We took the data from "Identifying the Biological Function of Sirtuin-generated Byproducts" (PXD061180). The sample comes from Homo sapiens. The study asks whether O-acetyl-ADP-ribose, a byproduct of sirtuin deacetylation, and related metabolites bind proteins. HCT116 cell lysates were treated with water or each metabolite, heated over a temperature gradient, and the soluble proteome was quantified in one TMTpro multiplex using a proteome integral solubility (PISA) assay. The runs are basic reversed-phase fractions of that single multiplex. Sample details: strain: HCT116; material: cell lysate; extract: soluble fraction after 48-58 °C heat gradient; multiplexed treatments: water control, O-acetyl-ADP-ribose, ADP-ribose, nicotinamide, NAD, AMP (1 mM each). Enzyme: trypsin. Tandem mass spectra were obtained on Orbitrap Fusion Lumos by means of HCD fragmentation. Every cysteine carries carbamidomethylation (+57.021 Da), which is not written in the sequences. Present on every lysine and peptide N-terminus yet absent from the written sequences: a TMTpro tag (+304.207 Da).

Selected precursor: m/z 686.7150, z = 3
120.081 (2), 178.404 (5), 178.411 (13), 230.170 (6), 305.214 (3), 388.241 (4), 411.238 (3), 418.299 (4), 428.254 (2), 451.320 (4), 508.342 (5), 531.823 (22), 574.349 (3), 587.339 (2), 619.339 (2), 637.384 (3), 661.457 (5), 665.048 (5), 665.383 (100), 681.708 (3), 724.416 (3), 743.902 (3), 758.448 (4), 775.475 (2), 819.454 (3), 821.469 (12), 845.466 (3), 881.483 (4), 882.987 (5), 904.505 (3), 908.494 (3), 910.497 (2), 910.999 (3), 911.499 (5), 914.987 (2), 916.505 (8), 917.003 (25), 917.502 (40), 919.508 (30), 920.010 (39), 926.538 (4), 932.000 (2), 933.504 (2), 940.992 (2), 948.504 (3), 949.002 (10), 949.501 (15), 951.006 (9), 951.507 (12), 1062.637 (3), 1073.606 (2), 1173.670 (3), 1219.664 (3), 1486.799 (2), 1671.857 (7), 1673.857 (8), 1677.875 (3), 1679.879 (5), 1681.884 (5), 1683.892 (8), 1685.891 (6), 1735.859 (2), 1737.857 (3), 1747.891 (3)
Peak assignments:
m/z 451.320: y1 +K
m/z 508.342: y2 +G
m/z 637.384: y3 +E
m/z 724.416: y4 +S
m/z 821.469: y5 +P
m/z 411.238: y5 2+
m/z 418.299: b1 +L
m/z 775.475: b4 +SNR
m/z 388.241: b4 2+
m/z 619.339: b8 2+
m/z 904.505: y6-CH4SO
m/z 758.448: b4-NH3
m/z 428.254: b5-NH3 2+
m/z 926.538: b6-NH3
m/z 1073.606: b7-NH3
m/z 1173.670: b8-CH4SO
m/z 1219.664: b8-H2O
m/z 1486.799: b11-CH4SO
m/z 665.383: precursor-CH4SO 3+
m/z 120.081: immonium F
m/z 305.214: cleaved tag
Likeliest peptide: LSNRPAFM[Oxidation]PSEGK (0.80); ISNRPAFM[Oxidation]PSEGK (0.10)
Mass alone cannot separate the I and L versions.
Measured neutral mass: 2057.123 Da